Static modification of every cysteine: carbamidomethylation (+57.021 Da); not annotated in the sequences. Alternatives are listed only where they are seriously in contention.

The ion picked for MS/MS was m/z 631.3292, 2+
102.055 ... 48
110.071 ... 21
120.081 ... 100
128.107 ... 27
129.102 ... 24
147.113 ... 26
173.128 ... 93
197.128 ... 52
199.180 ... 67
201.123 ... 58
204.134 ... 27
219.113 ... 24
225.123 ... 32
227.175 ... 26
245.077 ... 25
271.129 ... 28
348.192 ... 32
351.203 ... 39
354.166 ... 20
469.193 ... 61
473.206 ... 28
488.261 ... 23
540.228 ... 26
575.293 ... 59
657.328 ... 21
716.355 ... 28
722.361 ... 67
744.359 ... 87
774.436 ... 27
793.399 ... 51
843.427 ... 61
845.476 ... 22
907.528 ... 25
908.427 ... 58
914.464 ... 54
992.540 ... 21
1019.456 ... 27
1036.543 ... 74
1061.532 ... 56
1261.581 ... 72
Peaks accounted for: 147.113 -> y1 +K | 473.206 -> y3 +M(+31.99)Y | 657.328 -> y5 +AI | 744.359 -> y6 +S | 843.427 -> y7 +V | 914.464 -> y8 +A | 1061.532 -> y9 +F | 201.123 -> b2 +SL | 348.192 -> b3 +F | 129.102 -> y1-H2O | 173.128 -> a2 | 120.081 -> imm. F
Top hit: SLFAVSAIM(+31.99)YK
How sure: 90%
Mods: dioxidation on M9
Elemental formula: C58H92N12O17S
Calculated mass: 1260.6424 Da
Precursor mass error: +1.1 ppm
Intensity explained: 37%
Backbone bonds with an ion: 7 of 10
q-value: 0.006
Precursor neutral mass: 1260.644 Da
Order taken from the database: S1-L2, A7-I8, M9-Y10

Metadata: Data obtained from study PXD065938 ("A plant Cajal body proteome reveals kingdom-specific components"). Sample source (organism): Nicotiana benthamiana. The sample: material: leaf nuclear fractions and isolated Cajal bodies; extract: fluorescence-activated sorted nuclei and particles, crosslink reversed; method: label-free, Orbitrap Exploris 480, top20 HCD; pooled peak list. Digest: trypsin. Fragments with a clear isotope pattern were recalculated as singly charged ions.